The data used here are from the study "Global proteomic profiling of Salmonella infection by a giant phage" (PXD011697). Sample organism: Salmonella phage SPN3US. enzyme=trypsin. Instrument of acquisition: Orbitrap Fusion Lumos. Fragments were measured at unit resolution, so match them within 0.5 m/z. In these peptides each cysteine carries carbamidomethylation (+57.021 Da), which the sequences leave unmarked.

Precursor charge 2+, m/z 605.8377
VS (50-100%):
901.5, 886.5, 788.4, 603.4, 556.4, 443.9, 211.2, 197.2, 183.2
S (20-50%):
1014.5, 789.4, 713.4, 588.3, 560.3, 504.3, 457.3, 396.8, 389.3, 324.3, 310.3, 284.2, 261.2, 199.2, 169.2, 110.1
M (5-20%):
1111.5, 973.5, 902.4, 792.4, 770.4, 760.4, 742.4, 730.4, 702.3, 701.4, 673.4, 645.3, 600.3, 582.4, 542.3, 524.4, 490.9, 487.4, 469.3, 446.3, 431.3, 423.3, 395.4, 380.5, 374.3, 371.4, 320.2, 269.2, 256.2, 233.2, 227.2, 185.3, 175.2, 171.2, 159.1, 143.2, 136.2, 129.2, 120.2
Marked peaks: 320.2 = y3 +MGL; 457.3 = y4 +H; 588.3 = y5 +M; 701.4 = y6 +L; 788.4 = y7 +S; 901.5 = y8 +I; 1014.5 = y9 +I; 1111.5 = y10 +P; 556.4 = y10++; 197.2 = b2 +VP; 310.3 = b3 +I; 423.3 = b4 +I; 171.2 = y2-H2O; 770.4 = y7-H2O; 169.2 = a2; 395.4 = a4; 110.1 = imm. H; 789.4 = y7 isotope; 902.4 = y8 isotope
Proposed peptide: VPIISLMHMGL
Confidence: 99%
Other candidates: none
Molecular formula: C55H95N13O13S2; Error: -0.4 ppm; Share of listed intensity explained: 41%; Cleavages seen: 8 of 10; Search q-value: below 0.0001; Taxon: Salmonella phage